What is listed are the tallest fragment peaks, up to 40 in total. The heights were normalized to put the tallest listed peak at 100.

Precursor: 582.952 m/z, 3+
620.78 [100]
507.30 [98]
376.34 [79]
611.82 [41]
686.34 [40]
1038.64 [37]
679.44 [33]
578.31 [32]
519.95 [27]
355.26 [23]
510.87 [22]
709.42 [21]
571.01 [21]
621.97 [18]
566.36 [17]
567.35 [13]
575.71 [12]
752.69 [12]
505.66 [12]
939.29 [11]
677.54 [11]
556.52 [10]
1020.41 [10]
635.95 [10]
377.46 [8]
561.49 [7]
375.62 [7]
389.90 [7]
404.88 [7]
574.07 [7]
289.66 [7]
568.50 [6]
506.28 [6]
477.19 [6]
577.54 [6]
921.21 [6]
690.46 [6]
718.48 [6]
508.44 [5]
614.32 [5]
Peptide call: (ac)-SIM(ox)SYNGGAVMAMK(tmt) (confident)
Mods: acetylation on the N-terminus, oxidation on M3 and a TMT 6/10/11-plex tag on K14; Theoretical neutral mass: 1745.8353 Da; Intensity explained: 79%; Cleavages seen: 8 of 13; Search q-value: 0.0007; Observed mass: 1745.834 Da; Stretches of unproven order: S1-I2, Y5-A9
Fragment assignments: b12^2+ 620.78; y2 507.30; y1 376.34; b12-18^2+ 611.82; b13^2+ 686.34; b10 1038.64; y11^2+ 679.44; y3 578.31; b10^2+ 519.95; y4^2+ 355.26; b10-18^2+ 510.87; y4 709.42; y12^2+ 752.69; b9 939.29; b13-18^2+ 677.54; b10-18 1020.41; y10^2+ 635.95; y1 isotope 377.46; y5^2+ 404.88; y3^2+ 289.66; b4 477.19; y2 isotope 508.44

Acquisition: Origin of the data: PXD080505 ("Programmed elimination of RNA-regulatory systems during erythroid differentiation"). Organisms in this study: Homo sapiens and Mus musculus. The sample: material: sorted blood reticulocytes; method: TMT multiplexed, SPS-MS3 with FAIMS; fraction: BPRP fraction 04. The proteins were cleaved with trypsin. Ions fragmented via CID. MS2 resolution: low (0.5 m/z tolerance).